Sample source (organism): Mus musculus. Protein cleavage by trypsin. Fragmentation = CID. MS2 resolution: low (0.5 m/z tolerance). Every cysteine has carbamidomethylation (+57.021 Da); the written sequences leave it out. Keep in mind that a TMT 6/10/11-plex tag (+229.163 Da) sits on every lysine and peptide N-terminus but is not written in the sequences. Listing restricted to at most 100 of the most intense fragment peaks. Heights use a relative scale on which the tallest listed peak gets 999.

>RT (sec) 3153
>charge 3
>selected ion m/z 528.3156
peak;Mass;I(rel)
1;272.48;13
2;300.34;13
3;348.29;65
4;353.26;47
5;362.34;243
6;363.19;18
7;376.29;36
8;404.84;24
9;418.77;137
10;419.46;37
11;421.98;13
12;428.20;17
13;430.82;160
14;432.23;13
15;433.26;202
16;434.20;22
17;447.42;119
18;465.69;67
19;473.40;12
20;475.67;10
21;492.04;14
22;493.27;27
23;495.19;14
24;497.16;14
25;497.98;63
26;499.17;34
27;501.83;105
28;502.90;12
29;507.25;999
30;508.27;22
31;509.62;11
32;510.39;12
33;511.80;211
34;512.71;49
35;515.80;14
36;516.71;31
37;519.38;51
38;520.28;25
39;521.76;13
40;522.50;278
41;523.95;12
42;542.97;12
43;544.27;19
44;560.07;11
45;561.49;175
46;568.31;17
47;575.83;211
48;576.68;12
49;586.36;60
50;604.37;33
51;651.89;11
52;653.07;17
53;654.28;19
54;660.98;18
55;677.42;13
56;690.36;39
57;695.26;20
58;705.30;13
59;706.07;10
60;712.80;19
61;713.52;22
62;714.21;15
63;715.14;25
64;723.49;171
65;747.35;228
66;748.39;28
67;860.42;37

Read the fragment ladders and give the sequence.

With m/z 528.3156 and charge 3+, the precursor has a neutral mass of 1581.925 Da.

The y series is read from the C-terminus and starts from water plus a proton (19.018):
y1 376.29: +357.27 = K(+229.16)
y2 433.26: +56.97 = G
y3 561.49: +128.23 = Q
y4 690.36: +128.87 = E
y5 747.35: +56.99 = G
y6 860.42: +113.07 = L/I
Beyond the last y ion, up to the whole peptide (MH+): 722.51 = an open gap

b series, N-terminal end first, starting from the mass of a proton (1.007):
b ion 586.36: +585.35 = an open gap
b ion 723.49: +137.13 = H

These steps get as far as <gap 585.35>HLGEQGK, leaving the gaps open. Each L may be isoleucine.

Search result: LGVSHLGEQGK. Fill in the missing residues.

585.35: (+229.16)-LGVS, 585.369 by calculation
Calculated mass 1581.924 Da; observed 1581.925 Da.

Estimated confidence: secure
Annotation: 362.34 [b5++ or y8+++] | 376.29 [y1] | 418.77 [b6++] | 430.82 [y6++] | 433.26 [y2] | 434.20 [y2 isotope] | 447.42 [b7++] | 511.80 [b8++] | 522.50 [precursor-H2O+++] | 561.49 [y3] | 575.83 [b9++] | 586.36 [b4] | 604.37 [b10++] | 690.36 [y4] | 723.49 [b5] | 747.35 [y5] | 748.39 [y5 isotope] | 860.42 [y6]